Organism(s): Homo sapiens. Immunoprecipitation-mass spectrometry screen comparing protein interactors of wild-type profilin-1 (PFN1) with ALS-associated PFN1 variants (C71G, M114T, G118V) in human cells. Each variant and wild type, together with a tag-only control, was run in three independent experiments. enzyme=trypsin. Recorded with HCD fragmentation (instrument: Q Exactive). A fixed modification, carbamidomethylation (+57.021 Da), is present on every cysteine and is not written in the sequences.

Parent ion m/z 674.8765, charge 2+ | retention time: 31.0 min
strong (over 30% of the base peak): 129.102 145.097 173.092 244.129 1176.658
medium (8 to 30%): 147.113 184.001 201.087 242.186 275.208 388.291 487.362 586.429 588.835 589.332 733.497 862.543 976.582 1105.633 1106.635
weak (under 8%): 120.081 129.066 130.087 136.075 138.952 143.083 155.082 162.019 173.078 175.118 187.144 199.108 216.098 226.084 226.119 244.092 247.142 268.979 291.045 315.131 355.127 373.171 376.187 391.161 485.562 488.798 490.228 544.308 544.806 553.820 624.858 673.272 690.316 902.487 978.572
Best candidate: no peptide assigned